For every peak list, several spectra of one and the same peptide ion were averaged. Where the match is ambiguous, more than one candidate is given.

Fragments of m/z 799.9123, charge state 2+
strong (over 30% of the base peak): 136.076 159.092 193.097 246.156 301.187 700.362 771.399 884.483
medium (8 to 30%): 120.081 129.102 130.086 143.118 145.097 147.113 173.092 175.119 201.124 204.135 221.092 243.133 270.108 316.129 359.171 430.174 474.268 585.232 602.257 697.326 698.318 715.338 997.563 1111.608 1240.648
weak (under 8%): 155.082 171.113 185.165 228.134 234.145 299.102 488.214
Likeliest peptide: TAWENIIAPQ[+0.9840]LDAR [99%]
Modified residues: deamidation on Q10
Elemental formula: C71H111N19O23
Share of listed intensity explained: 66%
Backbone bonds with an ion: 10 of 13
Identified fragments:
* 884.48 = y8
* 771.40 = y7
* 159.09 = immonium W
* 246.16 = y2
* 700.36 = y6
* 1111.61 = y10
* 316.13 = internal-WE
* 175.12 = y1
* 430.17 = internal-WEN
* 715.34 = b6
* 173.09 = b2
* 698.32 = b6-NH3
* 585.23 = b5-NH3
* 359.17 = b3
* 474.27 = y4
* 1240.65 = y11
* 145.10 = a2
* 997.56 = y9
* 602.26 = b5
* 697.33 = b6-H2O
* 243.13 = internal-Q[+0.9840]L
* 488.21 = b4
* 228.13 = internal-NI
* 155.08 = b2-H2O

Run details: Sample source (organism): Escherichia coli. Fragmented by HCD.